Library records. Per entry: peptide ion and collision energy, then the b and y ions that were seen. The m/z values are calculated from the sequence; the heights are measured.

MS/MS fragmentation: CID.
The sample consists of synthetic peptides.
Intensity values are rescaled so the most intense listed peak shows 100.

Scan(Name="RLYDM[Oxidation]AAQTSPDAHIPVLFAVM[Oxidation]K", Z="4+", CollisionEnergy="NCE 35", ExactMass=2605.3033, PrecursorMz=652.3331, mass_to_charge=[197.112,217.132,270.192,294.148,306.165,348.163,362.707,383.681,390.895,393.217,412.241,414.574,419.200,433.256,452.916,460.767,464.254,483.229,485.267,514.278,517.309,525.240,533.753,547.961,548.283,562.935,577.269,585.839,590.647,611.322,621.357,628.309,638.005,666.003,678.871,683.309,687.017,695.318,718.827,724.406,725.359,727.397,738.705,766.355,770.913,771.728,779.713,787.357,820.740,821.437,823.475,837.392,843.899,885.466,892.425,920.527,941.959,956.503,965.451,998.501,1033.611,1066.499,1087.535,1107.554,1153.531,1169.066], I=[1,1,2,1,1,11,1,21,2,2,2,1,53,2,1,34,5,17,5,5,7,10,19,7,7,9,18,23,20,8,28,9,21,8,5,2,3,18,1,7,5,98,5,40,29,26,8,4,4,66,5,18,15,100,2,22,5,2,4,1,1,2,2,1,1,1], ion=["y3^2","b3^2","b2","y2","y5^2","b5^2","y6^2","b6^2","y10^3","y3","y7^2","y11^3","b7^2","b3","y12^3","y8^2","y4","b8^2","y13^3","y14^3","y9^2","b14^3","b9^2","y15^3","b4","b15^3","b10^2","y10^2","y16^3","y5","y11^2","b17^3","y18^3","b18^3","y12^2","b12^2","y19^3","b5","b13^2","y6","y20^3","y13^2","b20^3","b6","y14^2","b21^3","y21^3","b14^2","b22^3","y15^2","y7","b7","b15^2","y16^2","b16^2","y8","b17^2","y18^2","b8","b18^2","y9","b9","y20^2","b20^2","b10","y21^2"])

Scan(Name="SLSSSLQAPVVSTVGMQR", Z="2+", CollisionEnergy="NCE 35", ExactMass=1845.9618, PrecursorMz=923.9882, mass_to_charge=[288.155,303.178,375.187,434.218,462.219,488.766,491.239,537.292,575.304,590.308,636.840,691.356,693.382,703.362,736.898,774.399,778.388,823.930,871.452,877.456,880.472,970.520,976.524,1069.589,1073.577,1144.614,1156.621,1257.668,1272.673,1356.737,1385.757,1413.758,1472.789,1544.799,1559.821,1646.853,1672.857], I=[1,1,1,2,1,1,13,1,4,4,1,7,1,7,1,24,30,2,1,12,1,5,1,13,100,43,3,1,20,5,4,1,1,2,1,1,1], ion=["b3","y2","b4","y3","b5","y9^2","y4","y10^2","b6","y5","y12^2","y6","y13^2","b7","y14^2","b8","y7","y16^2","b9","y8","y17^2","b10","y9","b11","y10","y11","b12","b13","y12","b14","y13","b15","y14","b16","y15","y16","b17"])

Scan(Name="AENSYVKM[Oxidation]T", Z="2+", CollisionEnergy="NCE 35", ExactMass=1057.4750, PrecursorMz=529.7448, mass_to_charge=[201.087,267.101,315.130,329.167,395.196,402.162,429.705,470.216,494.226,494.264,565.225,657.328,664.294,744.360,792.389,858.403,939.424,987.445], I=[34,22,14,1,91,19,19,48,100,100,30,43,48,31,32,75,21,1], ion=["b2","y2","b3","y5^2","y3","b4","y7^2","b8^2","y8^2","y4","b5","y5","b6","y6","b7","y7","b8","y8"])

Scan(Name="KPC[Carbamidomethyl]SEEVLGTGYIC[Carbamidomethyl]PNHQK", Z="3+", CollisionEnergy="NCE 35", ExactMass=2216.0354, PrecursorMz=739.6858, mass_to_charge=[226.155,237.112,275.171,312.167,366.155,386.186,392.182,412.230,415.689,448.724,472.231,473.218,500.742,526.273,530.256,551.266,558.766,579.777,602.260,609.290,623.326,661.308,694.343,717.850,731.303,743.877,783.357,797.866,830.371,846.392,872.920,896.441,903.413,916.436,943.455,1000.477,1059.504,1101.525,1116.526,1158.546,1217.573,1274.595,1321.609,1387.679,1434.693,1594.724,1744.832,1805.820], I=[2,1,6,3,1,2,21,8,1,15,1,3,2,3,13,7,25,10,4,10,92,14,20,13,11,1,100,7,43,1,6,78,3,13,38,19,23,15,31,32,6,18,21,2,12,5,1,1], ion=["b2","b4^2","y2","y5^2","b6^2","b3","y6^2","y3","b7^2","y7^2","b8^2","b4","b9^2","y4","y8^2","b10^2","y9^2","b11^2","b5","y10^2","y5","b12^2","y12^2","b13^2","b6","y13^2","y6","b14^2","b7","b15^2","y15^2","y7","b16^2","y16^2","b8","b9","y8","b10","y9","b11","y10","y11","b12","y12","b13","b14","y15","b16"])

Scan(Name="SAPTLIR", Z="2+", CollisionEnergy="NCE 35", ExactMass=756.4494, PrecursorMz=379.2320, mass_to_charge=[159.076,175.119,256.129,288.203,300.197,335.716,357.177,401.287,470.261,502.335,583.345,599.388,670.425], I=[4,1,1,1,100,1,1,1,1,1,1,14,1], ion=["b2","y1","b3","y2","y5^2","y6^2","b4","y3","b5","y4","b6","y5","y6"])